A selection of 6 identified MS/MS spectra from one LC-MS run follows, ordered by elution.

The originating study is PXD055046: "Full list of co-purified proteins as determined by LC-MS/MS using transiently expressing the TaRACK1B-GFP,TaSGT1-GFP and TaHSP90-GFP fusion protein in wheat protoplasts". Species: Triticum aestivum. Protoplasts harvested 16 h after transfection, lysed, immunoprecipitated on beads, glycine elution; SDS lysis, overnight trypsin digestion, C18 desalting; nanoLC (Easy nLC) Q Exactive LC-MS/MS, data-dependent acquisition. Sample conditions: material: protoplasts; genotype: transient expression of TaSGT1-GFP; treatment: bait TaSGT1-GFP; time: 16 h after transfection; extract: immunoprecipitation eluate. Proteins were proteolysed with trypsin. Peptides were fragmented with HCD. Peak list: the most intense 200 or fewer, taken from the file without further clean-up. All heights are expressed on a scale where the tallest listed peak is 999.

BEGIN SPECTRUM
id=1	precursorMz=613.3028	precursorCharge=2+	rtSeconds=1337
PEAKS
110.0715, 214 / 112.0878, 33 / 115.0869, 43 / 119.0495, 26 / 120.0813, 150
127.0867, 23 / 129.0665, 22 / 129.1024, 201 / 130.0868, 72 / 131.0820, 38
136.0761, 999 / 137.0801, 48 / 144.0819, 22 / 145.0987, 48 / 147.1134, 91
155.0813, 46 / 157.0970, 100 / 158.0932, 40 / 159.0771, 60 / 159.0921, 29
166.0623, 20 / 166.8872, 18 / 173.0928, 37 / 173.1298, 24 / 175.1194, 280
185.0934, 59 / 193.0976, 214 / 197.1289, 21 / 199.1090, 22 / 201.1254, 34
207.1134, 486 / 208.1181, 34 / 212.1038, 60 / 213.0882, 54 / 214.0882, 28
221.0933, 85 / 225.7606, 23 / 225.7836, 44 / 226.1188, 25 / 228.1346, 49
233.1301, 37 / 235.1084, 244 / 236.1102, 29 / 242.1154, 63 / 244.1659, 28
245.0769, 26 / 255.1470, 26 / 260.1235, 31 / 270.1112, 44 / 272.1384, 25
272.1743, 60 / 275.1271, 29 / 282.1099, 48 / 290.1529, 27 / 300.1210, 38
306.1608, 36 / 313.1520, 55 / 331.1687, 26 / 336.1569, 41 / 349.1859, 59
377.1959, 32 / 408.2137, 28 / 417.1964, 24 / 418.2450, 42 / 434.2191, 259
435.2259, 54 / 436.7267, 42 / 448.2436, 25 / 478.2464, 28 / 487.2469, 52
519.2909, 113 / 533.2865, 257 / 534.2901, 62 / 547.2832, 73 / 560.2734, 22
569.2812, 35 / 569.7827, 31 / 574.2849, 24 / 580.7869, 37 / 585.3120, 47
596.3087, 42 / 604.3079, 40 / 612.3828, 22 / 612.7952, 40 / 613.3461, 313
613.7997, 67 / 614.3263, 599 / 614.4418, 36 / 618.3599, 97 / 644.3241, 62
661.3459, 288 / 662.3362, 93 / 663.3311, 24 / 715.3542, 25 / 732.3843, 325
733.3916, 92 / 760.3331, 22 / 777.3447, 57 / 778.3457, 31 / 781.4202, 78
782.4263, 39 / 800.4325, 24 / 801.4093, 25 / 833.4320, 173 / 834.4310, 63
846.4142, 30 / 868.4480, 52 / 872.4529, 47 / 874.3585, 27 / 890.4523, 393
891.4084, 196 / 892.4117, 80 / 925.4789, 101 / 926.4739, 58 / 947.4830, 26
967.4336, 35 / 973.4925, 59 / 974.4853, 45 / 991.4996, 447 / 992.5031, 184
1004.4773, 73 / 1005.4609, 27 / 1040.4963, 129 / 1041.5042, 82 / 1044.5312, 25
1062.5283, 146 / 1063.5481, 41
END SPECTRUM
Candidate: SPDGSYVAVSSR selected as M+1
Confidence: probable
Neutral mass: 1224.591 Da (M+1 peak)
Fragment assignments: imm R-17 at 112.0878; imm Y at 136.0761; imm Y+i at 137.0801; a2 at 157.0970; y1-17 at 158.0932; y1 at 175.1194; b2 at 185.0934; int PDG at 270.1112; b3-18 at 282.1099; b3 at 300.1210; y3-18 at 331.1687; y3 at 349.1859; y5 at 519.2909; y11-18(2+) at 560.2734; y11(2+) at 569.2812; y11(2+)+i at 569.7827; parent(2+) at 612.7952; y6 at 618.3599; b8 at 777.3447; b8+i at 778.3457; y7 at 781.4202; y7+i at 782.4263; y8 at 868.4480; y9 at 925.4789; y10 at 1040.4963; y10+i at 1041.5042

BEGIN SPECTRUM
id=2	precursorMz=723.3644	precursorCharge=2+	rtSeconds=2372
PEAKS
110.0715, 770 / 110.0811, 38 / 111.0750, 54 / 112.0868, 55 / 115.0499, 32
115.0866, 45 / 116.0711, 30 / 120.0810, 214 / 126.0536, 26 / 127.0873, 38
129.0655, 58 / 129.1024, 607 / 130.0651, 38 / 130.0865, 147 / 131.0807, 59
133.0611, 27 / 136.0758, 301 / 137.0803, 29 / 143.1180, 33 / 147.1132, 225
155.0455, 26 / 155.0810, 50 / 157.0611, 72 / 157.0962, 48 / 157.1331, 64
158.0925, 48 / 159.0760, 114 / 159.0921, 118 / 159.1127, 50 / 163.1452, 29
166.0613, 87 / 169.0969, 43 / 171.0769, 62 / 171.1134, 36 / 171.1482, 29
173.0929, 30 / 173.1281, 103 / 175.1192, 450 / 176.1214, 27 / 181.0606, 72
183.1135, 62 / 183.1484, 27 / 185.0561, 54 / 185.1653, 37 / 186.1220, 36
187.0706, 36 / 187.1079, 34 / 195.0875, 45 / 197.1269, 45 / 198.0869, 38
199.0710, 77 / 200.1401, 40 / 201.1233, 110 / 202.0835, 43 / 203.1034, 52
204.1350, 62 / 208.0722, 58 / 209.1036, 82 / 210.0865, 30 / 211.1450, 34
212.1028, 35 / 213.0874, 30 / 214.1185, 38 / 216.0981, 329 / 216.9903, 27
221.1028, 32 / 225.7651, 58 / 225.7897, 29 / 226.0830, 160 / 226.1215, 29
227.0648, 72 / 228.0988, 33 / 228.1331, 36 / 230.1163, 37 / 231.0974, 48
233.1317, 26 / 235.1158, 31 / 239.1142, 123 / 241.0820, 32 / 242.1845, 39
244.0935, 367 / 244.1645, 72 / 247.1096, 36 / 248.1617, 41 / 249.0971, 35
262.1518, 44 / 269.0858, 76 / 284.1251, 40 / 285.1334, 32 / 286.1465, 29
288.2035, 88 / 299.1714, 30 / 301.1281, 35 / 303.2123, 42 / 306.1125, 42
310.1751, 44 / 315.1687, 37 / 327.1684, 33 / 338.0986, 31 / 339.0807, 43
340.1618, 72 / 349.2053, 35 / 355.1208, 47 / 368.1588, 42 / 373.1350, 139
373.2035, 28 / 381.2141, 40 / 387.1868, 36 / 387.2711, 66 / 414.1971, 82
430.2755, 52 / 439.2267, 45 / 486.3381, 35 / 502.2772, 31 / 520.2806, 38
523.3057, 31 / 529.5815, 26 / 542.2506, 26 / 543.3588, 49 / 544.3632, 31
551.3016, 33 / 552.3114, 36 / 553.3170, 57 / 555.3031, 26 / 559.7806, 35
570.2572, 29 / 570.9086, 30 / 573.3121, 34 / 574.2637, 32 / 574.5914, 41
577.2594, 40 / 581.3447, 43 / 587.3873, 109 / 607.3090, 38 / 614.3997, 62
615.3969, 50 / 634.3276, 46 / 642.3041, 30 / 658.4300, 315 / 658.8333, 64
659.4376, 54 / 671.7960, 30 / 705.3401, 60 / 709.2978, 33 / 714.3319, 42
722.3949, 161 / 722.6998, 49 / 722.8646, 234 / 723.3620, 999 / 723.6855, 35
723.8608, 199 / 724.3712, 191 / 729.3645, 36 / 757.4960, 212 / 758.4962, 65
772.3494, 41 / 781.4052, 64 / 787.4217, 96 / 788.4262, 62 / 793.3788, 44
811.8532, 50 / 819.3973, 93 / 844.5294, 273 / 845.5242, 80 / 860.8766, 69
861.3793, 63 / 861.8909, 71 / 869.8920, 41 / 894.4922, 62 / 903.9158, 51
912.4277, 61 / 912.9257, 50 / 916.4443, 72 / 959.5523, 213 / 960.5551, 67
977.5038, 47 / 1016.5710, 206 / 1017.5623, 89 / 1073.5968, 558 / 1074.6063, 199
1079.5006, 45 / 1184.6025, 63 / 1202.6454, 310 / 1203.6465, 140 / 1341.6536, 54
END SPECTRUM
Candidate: NEEGGN(deam)SVATVVLR
Confidence: confident
Neutral mass: 1444.714 Da
Fragment assignments: imm R-17 at 112.0868; y1-17 at 158.0925; y1 at 175.1192; y1+i at 176.1214; a2 at 216.0981; b2-18 at 226.0830; b2-17 at 227.0648; b2 at 244.0935; y2 at 288.2035; b3-18 at 355.1208; b3 at 373.1350; y3 at 387.2711; y4 at 486.3381; y5 at 587.3873; y6 at 658.4300; y6+i at 659.4376; parent(2+) at 723.3620; parent(2+)+i at 723.8608; y7 at 757.4960; y7+i at 758.4962; y8 at 844.5294; y9 at 959.5523; y9+i at 960.5551; y10 at 1016.5710; y11 at 1073.5968; y11+i at 1074.6063; y12 at 1202.6454; y12+i at 1203.6465

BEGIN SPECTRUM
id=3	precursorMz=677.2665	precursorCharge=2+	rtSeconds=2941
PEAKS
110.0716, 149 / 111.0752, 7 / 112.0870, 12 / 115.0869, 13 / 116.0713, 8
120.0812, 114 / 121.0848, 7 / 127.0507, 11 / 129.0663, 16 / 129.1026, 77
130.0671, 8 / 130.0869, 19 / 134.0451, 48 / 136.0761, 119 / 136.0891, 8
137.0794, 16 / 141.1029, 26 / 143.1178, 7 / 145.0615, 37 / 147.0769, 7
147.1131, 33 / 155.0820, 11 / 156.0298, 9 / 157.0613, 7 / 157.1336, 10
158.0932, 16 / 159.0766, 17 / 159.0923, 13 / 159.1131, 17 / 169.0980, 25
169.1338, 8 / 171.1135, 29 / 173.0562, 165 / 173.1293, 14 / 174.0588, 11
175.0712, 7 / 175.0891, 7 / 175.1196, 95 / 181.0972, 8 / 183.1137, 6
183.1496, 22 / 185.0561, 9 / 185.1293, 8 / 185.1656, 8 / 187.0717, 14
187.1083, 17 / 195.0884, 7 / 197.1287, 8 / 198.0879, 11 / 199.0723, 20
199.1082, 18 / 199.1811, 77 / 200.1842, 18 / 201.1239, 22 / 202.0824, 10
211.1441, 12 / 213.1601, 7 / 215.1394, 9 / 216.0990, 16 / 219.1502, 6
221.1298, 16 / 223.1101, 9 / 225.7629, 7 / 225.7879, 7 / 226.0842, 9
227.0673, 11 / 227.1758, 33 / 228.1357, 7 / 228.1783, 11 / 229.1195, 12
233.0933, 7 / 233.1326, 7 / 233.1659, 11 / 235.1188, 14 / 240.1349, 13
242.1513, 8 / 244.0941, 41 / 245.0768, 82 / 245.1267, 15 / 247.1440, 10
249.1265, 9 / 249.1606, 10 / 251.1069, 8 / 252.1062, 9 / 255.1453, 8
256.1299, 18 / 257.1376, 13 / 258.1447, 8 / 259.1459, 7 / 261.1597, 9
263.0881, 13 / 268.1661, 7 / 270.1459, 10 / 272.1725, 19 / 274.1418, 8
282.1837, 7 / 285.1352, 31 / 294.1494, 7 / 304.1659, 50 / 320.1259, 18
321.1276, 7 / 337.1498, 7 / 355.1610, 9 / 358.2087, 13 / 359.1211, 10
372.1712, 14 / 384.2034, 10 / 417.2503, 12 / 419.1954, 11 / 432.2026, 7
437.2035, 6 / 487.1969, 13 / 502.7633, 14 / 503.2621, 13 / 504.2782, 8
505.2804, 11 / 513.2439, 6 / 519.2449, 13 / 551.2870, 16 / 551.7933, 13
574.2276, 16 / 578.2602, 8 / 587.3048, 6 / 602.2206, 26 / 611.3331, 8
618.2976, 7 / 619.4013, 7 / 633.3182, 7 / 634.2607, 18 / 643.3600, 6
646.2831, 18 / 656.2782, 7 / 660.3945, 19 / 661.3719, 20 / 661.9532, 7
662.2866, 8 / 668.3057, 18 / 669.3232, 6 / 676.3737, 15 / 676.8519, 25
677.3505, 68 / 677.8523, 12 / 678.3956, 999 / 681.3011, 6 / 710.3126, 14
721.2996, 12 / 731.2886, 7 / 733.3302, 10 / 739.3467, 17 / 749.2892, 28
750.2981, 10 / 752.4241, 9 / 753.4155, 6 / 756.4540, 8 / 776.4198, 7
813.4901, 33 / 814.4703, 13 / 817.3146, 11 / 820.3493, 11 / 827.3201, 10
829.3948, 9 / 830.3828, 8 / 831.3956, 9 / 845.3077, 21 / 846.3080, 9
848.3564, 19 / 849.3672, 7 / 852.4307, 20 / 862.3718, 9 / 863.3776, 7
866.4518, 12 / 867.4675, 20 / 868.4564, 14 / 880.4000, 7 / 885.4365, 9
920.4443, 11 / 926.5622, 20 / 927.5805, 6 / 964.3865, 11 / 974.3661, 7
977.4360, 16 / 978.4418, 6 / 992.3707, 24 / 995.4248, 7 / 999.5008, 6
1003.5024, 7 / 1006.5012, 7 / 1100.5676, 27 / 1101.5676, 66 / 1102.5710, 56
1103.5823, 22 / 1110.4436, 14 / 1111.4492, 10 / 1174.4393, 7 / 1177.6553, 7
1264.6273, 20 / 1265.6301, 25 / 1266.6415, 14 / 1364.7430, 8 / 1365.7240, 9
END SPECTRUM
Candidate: DGADDSFHFVED
Confidence: confident
Neutral mass: 1352.518 Da | Specificity: one end was not made by the enzyme
Fragment assignments: imm H at 110.0716; imm H+i at 111.0752; imm F at 120.0812; imm F+i at 121.0848; y1 at 134.0451; a2 at 145.0615; b2 at 173.0562; b2+i at 174.0588; a3 at 216.0990; b3-18 at 226.0842; b3 at 244.0941; y2-18 at 245.0768; y2 at 263.0881; b4 at 359.1211; int HFV at 384.2034; int FHF at 432.2026; int DSFH at 487.1969; int HFVE at 513.2439; y5 at 646.2831; a8 at 817.3146; b8 at 845.3077; b8+i at 846.3080; y7-18 at 862.3718; y7-18+i at 863.3776; a9 at 964.3865; b9-18 at 974.3661; b9 at 992.3707; y9 at 1110.4436; y9+i at 1111.4492

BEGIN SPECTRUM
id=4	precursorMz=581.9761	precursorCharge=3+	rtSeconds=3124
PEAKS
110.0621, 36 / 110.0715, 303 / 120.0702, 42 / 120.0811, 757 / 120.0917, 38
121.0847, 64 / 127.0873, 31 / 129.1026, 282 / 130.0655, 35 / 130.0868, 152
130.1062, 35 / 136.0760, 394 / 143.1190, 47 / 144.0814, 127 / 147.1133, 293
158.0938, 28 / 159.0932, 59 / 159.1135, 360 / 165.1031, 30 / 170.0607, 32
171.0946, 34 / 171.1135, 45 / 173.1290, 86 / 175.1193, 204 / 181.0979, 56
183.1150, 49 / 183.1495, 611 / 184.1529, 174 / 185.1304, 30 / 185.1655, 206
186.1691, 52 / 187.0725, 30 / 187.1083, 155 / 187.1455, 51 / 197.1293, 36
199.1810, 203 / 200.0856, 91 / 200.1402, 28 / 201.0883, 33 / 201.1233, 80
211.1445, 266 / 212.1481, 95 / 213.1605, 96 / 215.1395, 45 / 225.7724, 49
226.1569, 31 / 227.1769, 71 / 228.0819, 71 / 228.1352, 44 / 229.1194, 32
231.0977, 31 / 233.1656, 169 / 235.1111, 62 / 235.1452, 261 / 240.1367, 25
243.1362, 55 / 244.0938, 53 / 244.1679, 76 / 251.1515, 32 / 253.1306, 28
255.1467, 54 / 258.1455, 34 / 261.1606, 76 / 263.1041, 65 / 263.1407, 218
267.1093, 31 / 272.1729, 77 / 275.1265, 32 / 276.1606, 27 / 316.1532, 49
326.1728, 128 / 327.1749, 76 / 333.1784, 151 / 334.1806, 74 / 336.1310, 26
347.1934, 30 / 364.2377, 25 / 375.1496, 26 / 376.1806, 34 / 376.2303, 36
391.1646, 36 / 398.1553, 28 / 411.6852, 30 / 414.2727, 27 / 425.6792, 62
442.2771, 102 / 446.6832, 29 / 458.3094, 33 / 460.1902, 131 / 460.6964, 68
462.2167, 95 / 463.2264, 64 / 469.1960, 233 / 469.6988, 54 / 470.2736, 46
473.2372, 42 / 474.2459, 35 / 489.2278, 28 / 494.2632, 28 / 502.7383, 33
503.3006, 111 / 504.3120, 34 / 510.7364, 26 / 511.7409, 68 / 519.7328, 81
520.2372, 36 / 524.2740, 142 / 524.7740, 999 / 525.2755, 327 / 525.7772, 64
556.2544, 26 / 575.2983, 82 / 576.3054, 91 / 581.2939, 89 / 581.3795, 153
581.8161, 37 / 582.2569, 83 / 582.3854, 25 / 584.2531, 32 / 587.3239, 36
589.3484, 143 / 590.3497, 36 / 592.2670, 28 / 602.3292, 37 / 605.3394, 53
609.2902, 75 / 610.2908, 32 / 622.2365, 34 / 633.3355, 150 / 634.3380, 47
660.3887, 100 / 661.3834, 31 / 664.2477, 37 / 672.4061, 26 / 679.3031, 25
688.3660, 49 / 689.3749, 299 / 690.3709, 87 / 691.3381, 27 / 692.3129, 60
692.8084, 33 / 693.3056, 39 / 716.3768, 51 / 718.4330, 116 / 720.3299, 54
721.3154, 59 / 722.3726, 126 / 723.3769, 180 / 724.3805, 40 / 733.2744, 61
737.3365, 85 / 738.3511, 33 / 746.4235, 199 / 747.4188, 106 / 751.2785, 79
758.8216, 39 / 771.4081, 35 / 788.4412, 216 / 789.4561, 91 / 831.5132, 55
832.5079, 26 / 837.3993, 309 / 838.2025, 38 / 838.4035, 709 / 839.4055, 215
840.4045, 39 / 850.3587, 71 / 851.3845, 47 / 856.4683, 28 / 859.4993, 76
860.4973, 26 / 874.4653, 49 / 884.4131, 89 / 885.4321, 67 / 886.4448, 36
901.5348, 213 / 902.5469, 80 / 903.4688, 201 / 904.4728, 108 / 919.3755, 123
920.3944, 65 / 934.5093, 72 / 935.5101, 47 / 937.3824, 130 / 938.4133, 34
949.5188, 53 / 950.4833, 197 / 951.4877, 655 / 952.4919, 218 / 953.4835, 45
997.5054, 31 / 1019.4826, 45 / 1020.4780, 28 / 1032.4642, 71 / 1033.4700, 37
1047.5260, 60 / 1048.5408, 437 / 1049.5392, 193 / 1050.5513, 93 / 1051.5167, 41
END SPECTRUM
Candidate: IREAYLIFQDFAEK selected as M+1
Confidence: probable
Neutral mass: 1742.906 Da (M+1 peak)
Fragment assignments: imm F at 120.0811; imm F+i at 121.0847; b2-17(2+) at 127.0873; y1-18 at 129.1026; y1-17 at 130.0868; y1-18+i at 130.1062; imm Y at 136.0760; y1 at 147.1133; y2-18 at 258.1455; y2 at 276.1606; y3 at 347.1934; a4 at 442.2771; b4 at 470.2736; y4 at 494.2632; y5-17 at 592.2670; a5 at 605.3394; y5 at 609.2902; y5+i at 610.2908; b5 at 633.3355; b5+i at 634.3380; y6-17 at 720.3299; y6 at 737.3365; b6 at 746.4235; a7 at 831.5132; b7 at 859.4993; b7+i at 860.4973; y7 at 884.4131; y8 at 997.5054

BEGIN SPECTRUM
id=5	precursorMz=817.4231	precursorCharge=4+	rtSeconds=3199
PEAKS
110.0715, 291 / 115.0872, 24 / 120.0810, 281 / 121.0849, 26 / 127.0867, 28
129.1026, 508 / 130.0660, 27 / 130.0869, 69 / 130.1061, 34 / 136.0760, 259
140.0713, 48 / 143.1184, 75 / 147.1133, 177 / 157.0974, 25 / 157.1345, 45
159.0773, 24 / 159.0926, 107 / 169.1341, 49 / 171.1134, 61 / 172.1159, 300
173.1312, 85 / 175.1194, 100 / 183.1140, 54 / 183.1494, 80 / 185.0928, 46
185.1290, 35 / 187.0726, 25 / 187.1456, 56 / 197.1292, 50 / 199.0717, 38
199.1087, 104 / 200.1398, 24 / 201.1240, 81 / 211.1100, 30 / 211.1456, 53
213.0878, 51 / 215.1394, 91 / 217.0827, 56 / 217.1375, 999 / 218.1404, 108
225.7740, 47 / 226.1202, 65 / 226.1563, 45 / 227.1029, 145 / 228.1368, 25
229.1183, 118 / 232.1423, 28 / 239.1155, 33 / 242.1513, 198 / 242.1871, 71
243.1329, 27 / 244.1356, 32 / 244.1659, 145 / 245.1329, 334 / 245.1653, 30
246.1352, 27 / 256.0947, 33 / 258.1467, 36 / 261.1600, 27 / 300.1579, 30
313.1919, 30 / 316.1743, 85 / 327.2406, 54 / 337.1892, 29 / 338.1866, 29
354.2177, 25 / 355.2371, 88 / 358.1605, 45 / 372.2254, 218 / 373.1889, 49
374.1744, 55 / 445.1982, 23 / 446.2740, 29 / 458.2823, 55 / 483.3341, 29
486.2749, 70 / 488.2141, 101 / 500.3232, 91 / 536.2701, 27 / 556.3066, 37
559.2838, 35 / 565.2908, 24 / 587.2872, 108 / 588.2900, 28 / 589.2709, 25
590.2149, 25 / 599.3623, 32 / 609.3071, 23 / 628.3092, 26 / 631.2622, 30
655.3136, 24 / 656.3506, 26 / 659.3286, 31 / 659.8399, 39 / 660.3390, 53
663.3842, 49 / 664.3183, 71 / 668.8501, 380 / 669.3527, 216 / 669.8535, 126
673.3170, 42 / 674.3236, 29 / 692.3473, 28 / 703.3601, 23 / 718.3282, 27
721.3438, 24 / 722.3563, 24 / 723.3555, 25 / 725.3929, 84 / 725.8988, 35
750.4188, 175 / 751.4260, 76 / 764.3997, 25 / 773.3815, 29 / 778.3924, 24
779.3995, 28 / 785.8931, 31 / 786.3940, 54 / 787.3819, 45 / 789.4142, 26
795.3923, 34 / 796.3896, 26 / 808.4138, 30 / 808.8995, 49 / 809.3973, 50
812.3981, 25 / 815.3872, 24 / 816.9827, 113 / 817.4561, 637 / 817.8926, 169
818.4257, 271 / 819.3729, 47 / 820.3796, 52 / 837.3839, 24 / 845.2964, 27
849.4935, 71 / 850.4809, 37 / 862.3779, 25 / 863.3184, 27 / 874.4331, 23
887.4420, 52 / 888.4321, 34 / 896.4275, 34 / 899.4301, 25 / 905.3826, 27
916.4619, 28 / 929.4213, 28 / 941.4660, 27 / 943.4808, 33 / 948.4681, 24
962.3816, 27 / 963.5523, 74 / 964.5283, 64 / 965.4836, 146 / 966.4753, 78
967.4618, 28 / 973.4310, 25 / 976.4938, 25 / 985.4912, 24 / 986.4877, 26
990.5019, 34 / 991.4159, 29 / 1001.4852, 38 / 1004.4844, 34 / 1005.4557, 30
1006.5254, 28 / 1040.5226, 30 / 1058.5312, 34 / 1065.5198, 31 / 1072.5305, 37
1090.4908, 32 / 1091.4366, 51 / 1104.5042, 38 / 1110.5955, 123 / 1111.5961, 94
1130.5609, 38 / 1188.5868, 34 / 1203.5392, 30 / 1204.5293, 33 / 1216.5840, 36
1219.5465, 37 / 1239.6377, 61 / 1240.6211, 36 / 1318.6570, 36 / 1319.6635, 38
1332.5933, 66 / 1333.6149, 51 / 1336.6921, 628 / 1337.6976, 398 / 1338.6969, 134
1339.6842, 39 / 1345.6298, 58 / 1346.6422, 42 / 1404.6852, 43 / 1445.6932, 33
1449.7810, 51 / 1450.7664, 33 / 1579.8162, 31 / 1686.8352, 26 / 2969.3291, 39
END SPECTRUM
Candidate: MLAGLLKPDTMEGTEVEIPEFNVSYKPQK selected as M+2
Confidence: confident
Neutral mass: 3265.663 Da (M+2 peak)
Fragment assignments: imm F at 120.0810; imm F+i at 121.0849; y1-18 at 129.1026; y1-17 at 130.0869; y1-18+i at 130.1061; imm Y at 136.0760; int GL-28 at 143.1184; y1 at 147.1133; int LA-28 at 157.1345; int GT at 159.0773; int GL at 171.1134; int IP-28 at 183.1494; int PD-28 at 185.0928; int LA at 185.1290; int EG at 187.0726; int DT-18 at 199.0717; int PE-28 at 199.1087; int EV-28 at 201.1240; int EV-18 at 211.1100; int IP at 211.1456; int PD at 213.0878; int EI-28 at 215.1394; int DT at 217.0827; a2 at 217.1375; a2+i at 218.1404; int PQ at 226.1202; int KP at 226.1563; int PE at 227.1029; int EV at 229.1183; y4-17(2+) at 242.1513; int LK at 242.1871; int EI at 243.1329; b2 at 245.1329; b2+i at 246.1352; y2-17 at 258.1467; b3 at 316.1743; y3-18 at 354.2177; int LAGL at 355.2371; int EVE at 358.1605; y3 at 372.2254; b4 at 373.1889; int PEF at 374.1744; a5 at 458.2823; b5 at 486.2749; int PEFN at 488.2141; y4 at 500.3232; int PEFNV at 587.2872; int PEFNV+i at 588.2900; b6 at 599.3623; y11-18(2+) at 659.8399; y11-17(2+) at 660.3390; y5 at 663.3842; y11(2+) at 668.8501; y11(2+)+i at 669.3527; y11(2+)+2i at 669.8535; y12(2+) at 725.3929; y12(2+)+i at 725.8988; y6 at 750.4188; y6+i at 751.4260; y7 at 849.4935; y9 at 1110.5955; y9+i at 1111.5961; y10 at 1239.6377; y11-17 at 1319.6635; y11 at 1336.6921; y11+i at 1337.6976; y11+2i at 1338.6969; y12 at 1449.7810; b16 at 1686.8352

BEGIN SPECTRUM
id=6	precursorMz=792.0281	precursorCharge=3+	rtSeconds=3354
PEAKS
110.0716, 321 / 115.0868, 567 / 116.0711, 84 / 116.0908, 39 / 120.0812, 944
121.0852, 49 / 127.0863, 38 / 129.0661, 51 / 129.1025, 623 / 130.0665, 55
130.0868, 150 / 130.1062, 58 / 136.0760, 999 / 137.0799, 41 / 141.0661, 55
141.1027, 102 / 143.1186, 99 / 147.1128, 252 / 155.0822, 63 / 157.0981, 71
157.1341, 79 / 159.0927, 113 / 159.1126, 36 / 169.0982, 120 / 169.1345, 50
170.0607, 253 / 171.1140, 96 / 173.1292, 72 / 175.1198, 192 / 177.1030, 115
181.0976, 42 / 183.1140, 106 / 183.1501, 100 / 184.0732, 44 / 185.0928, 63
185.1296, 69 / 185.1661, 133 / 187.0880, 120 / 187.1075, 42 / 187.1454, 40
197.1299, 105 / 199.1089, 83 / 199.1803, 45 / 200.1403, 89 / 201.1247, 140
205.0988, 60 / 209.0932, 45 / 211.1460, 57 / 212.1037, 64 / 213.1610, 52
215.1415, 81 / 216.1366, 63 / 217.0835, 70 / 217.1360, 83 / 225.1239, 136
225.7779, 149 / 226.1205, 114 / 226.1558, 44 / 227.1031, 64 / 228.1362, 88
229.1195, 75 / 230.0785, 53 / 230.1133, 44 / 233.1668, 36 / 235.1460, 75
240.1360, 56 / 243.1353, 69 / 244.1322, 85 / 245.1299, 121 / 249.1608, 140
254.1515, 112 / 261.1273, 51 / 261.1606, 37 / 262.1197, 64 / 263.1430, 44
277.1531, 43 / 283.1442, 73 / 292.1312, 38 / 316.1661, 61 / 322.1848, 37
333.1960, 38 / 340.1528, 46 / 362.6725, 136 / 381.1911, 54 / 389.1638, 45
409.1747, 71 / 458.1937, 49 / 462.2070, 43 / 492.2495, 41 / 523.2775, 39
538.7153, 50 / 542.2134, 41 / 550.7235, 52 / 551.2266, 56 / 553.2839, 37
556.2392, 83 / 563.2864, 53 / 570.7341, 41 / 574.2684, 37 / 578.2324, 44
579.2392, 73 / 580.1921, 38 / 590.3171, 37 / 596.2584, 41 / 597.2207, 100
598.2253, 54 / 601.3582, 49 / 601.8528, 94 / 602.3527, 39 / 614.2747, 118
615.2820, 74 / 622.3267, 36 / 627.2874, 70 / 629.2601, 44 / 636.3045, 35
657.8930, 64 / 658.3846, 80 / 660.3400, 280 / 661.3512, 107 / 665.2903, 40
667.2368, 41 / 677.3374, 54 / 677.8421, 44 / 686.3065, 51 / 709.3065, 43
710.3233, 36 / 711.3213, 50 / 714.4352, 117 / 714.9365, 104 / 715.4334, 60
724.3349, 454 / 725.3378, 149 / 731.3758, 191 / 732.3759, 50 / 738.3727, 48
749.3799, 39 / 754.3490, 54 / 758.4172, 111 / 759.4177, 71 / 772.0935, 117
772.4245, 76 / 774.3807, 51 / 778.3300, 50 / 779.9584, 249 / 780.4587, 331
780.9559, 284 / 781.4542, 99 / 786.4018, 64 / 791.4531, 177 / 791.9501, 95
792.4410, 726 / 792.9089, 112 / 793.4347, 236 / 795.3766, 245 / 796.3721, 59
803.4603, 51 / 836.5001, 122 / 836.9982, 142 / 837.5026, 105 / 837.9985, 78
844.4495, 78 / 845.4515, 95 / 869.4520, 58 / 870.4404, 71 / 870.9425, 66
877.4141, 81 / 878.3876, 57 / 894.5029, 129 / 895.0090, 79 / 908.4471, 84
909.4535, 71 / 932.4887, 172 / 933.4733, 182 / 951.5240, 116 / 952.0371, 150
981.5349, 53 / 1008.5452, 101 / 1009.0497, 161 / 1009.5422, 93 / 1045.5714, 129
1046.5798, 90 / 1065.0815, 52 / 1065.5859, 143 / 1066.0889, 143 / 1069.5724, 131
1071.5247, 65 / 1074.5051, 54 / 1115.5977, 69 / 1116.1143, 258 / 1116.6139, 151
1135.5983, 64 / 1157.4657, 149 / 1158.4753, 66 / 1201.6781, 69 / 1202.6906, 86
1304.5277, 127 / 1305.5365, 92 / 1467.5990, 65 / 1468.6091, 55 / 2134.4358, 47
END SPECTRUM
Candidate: KYDFDNTMDGLYIAPAFM(ox)DK selected as M+3
Confidence: probable
Neutral mass: 2373.062 Da (M+3 peak)
Fragment assignments: imm F at 120.0812; imm F+i at 121.0852; y1-18 at 129.1025; y1-17 at 130.0868; y1-18+i at 130.1062; imm Y at 136.0760; imm Y+i at 137.0799; y1 at 147.1128; int APA at 240.1360; y2-18 at 244.1322; int PAF at 316.1661; y6(2+) at 362.6725; y3 at 409.1747; y4-64 at 492.2495; y4 at 556.2392; y5-64 at 563.2864; int PAFM(ox)D at 578.2324; int PAFM(ox)D+i at 579.2392; y5 at 627.2874; y6-64 at 660.3400; y6 at 724.3349; y6+i at 725.3378; y7-64 at 731.3758; y7-64+i at 732.3759; y7-17 at 778.3300; y7 at 795.3766; y8 at 908.4471; y8+i at 909.4535; y9 at 1071.5247